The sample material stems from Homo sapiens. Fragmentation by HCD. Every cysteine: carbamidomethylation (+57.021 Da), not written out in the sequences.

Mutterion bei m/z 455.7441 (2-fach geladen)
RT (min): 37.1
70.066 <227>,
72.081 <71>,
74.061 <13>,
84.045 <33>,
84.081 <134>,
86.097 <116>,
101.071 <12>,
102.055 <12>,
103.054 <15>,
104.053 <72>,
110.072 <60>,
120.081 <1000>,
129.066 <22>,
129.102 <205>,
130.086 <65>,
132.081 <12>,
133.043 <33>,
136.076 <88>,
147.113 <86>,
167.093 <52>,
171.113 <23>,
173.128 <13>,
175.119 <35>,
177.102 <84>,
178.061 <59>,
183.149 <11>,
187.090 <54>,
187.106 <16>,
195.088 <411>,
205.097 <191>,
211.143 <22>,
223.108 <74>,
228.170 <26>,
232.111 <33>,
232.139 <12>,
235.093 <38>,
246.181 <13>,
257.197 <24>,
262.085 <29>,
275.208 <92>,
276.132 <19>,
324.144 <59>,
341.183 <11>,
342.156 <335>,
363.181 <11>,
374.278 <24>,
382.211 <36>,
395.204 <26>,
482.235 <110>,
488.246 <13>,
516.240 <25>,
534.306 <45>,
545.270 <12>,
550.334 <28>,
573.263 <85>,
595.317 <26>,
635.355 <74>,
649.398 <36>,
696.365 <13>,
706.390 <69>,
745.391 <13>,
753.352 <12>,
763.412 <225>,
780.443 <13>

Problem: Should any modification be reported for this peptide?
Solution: No, nothing to report.

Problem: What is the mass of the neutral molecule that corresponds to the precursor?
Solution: From (m/z − 1.00728) × 2 we get 909.474 Da.

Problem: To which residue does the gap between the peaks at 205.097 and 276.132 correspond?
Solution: The difference is 71.035, which corresponds to alanine (A), residue mass 71.037.

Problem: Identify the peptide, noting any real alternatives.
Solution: FGATCVKK
Confidence in the match: high, 99%

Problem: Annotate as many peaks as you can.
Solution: 147.113 (y1), 275.208 (y2), 374.278 (y3), 534.306 (y4), 635.355 (y5), 706.390 (y6), 763.412 (y7), 382.211 (y7²⁺), 205.097 (b2), 276.132 (b3), 129.102 (y1-H2O), 130.086 (y1-NH3), 257.197 (y2-H2O), 177.102 (a2), 101.071 (int(GA-CO)), 129.066 (int(GA)), 228.170 (int(VK)), 262.085 (int(TC)), 72.081 (V immonium), 74.061 (T immonium), 84.081 (K-NH3 immonium), 120.081 (F immonium), 133.043 (C(cam) immonium)

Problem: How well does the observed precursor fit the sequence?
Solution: Error in ppm: -0.6 (calculated m/z 455.7444).

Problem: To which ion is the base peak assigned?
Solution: m/z 120.081 is identified as F immonium, representing the immonium ion of phenylalanine.

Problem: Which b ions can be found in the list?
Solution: b2 and b3.